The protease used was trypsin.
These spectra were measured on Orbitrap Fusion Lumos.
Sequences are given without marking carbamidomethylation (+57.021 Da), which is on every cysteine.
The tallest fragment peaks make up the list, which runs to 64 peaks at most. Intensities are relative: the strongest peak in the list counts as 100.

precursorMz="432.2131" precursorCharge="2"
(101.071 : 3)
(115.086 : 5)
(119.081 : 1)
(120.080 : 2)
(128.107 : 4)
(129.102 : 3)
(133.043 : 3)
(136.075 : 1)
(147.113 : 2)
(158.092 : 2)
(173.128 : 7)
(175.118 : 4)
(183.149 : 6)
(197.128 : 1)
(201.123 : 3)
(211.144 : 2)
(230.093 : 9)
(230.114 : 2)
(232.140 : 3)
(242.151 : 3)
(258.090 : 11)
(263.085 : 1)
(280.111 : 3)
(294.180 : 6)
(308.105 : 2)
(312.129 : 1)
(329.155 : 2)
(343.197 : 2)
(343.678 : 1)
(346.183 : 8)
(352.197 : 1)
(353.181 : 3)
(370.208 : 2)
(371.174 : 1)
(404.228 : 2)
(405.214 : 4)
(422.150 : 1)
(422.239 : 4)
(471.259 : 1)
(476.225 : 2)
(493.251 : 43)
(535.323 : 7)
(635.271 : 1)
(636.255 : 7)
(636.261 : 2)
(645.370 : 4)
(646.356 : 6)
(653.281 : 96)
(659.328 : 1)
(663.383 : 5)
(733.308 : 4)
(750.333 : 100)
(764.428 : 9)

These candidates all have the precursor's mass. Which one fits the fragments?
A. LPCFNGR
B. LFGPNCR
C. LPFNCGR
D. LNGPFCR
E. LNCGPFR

Answer: A

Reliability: 99%
Annotation:
- y6, 750.333
- y5, 653.281
- y4, 493.251
- internal PC, 258.090
- y3, 346.183
- y5-NH3, 636.255
- a2, 183.149
- y6-NH3, 733.308
- y1, 175.118
- internal CF-CO, 280.111
- C(cam) immonium, 133.043
- y2, 232.140
- b2, 211.144
- y3-NH3, 329.155
- y4-NH3, 476.225
- F immonium, 120.080
- y1-NH3, 158.092
- internal CF, 308.105
- internal CFN, 422.150
- b3, 371.174
Looks chimeric with: VTQLQFK (2+, m/z 432.25): y1 147.113, b2 201.123, y2 294.180, y3 422.239, y4 535.323, y5 663.383, y6 764.428